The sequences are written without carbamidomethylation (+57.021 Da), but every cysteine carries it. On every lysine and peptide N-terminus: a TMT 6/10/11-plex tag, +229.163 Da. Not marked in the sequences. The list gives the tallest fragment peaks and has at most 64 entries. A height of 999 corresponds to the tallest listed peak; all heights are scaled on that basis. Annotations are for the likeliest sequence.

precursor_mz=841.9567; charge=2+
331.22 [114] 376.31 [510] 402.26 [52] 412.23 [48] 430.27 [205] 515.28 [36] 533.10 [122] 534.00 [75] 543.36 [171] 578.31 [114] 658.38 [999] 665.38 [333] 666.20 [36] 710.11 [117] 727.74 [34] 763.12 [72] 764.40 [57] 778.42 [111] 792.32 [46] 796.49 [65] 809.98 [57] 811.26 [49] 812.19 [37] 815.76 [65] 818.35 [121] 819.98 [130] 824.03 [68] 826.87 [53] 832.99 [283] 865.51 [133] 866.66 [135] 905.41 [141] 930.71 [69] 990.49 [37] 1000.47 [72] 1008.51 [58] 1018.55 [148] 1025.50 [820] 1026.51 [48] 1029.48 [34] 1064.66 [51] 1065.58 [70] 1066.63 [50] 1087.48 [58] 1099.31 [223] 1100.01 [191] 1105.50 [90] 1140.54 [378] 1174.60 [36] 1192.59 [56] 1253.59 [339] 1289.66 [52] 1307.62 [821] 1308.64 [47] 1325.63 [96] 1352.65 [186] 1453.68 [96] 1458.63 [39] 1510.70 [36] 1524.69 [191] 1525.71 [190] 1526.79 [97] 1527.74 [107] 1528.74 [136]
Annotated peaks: 376.31: y1+, 578.31: y3+, 665.38: y4+, 778.42: y5+, 865.51: y6+, 1025.50: y7+, 1140.54: y8+, 1253.59: y9+, 1352.65: y10+, 331.22: b1+, 430.27: b2+, 543.36: b3+, 658.38: b4+, 818.35: b5+, 905.41: b6+, 1018.55: b7+, 1105.50: b8+, 1192.59: b9+, 1307.62: b10+, 1008.51: y7-NH3+, 412.23: b2-H2O+, 1000.47: b7-H2O+, 1087.48: b8-H2O+, 1174.60: b9-H2O+, 1289.66: b10-H2O+, 402.26: a2+, 515.28: a3+, 990.49: a7+, 832.99: p-H2O++, 666.20: y4+ M+1, 1026.51: y7+ M+1, 1308.64: b10+ M+1
Peptide: TVIDCSISSDK
Reliability: very strong
Competing matches: none
PTMs: only the fixed ones; Elemental formula: C65[13C]8H125N15[15N]2O25S; Precursor mass error: +1.6 ppm; Matched intensity: 70%; Bond coverage: 10 of 10; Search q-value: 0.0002; Precursor neutral mass: 1681.899 Da; Order not fixed by the main ion series: none

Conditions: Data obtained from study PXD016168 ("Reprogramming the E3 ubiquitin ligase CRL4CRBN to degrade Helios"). Species: Homo sapiens. Recorded for this sample: run type: fraction series; strain: Jurkat; material: cells; health: T-cell acute lymphoblastic leukemia cell line; time: 4 hours; tmt channels: vehicle (DMSO) x3, ALV1 1 µM, ALV2 1 µM; fraction: 4. The protease used was trypsin. Fragmentation by CID; spectra measured on Orbitrap Fusion Lumos. Fragment m/z values are accurate only to about 0.5.